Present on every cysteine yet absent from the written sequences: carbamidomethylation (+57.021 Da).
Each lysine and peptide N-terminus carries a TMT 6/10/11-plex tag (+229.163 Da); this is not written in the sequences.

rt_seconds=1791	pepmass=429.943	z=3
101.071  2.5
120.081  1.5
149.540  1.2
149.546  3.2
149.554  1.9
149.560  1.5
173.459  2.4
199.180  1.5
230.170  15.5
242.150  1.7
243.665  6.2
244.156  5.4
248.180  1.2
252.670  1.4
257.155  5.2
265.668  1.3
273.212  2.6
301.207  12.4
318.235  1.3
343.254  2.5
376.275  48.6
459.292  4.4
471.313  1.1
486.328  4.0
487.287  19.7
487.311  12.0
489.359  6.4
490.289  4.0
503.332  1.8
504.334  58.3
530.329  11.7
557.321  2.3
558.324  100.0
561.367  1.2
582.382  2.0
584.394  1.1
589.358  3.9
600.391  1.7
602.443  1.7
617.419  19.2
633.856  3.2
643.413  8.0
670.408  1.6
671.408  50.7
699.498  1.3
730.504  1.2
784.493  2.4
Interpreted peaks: 558.324 = b3+; 504.334 = y2+; 671.408 = b4+; 376.275 = y1+; 487.287 = b2+; 617.419 = y3+; 230.170 = intact tag; 301.207 = b1+; 487.311 = y2-NH3+; 530.329 = a3+; 643.413 = a4+; 244.156 = y2-NH3++; 459.292 = a2+; 486.328 = y2-H2O+; 273.212 = a1+; 101.071 = imm Q; 784.493 = b5+; 600.391 = y3-NH3+; 242.150 = internal LQ; 252.670 = y2++; 730.504 = y4+
Proposed sequence: AWALLQK
Reliability: 0.99
Mods: only the fixed ones | Bond coverage: 6 of 6 | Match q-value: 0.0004 | Protein's organism: Homo sapiens | Observed mass: 1286.807 Da | Residues the ladder does not order: none

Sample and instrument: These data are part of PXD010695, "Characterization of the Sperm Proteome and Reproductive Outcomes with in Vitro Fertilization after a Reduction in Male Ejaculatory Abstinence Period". The sample material stems from Homo sapiens. Sample conditions: material: sperm from semen; clinical group: normal. Digestion of the proteins employed trypsin. Fragment spectra were generated by HCD and measured on Orbitrap Fusion.